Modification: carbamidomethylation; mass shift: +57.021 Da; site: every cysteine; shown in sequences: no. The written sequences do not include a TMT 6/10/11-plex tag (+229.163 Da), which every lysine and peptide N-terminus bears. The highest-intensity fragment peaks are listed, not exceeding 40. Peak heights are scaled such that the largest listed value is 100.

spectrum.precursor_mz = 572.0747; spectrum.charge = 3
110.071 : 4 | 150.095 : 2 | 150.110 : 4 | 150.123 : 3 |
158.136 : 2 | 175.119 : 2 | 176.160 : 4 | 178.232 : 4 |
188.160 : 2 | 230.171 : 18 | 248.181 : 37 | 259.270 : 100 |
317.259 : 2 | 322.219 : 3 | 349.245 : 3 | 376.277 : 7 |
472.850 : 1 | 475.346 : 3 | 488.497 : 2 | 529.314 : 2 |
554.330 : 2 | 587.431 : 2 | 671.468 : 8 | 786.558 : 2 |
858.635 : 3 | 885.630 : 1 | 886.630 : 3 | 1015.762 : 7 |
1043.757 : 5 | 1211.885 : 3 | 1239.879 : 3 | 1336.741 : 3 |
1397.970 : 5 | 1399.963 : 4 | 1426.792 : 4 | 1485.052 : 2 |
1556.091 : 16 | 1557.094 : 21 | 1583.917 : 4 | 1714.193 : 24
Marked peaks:
ion	m/z
y(1) +K	376.28
y(2) +V	475.35
y(4) +PV	671.47
b(1) +K	587.43
b(2)(2+) +K	472.85
b(3) +V	1043.76
b(5) +PV	1239.88
a(3)	1015.76
a(5)	1211.89
whole tag	230.17
Best hit: KKVPVVK, very likely, 90%
PTMs: only the fixed ones
Precursor mass error: -1.7 ppm
Matched intensity: 17%
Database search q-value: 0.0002
Order not shown by the fragments: P4-V5

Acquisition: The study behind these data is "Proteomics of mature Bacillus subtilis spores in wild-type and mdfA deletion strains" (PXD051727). Source species: Bacillus subtilis PY79. The sample: strain: PY79; material: mature spores; extract: high pH reversed-phase peptide fraction; fraction: 8. The sample was digested using trypsin. The data come from Orbitrap Fusion.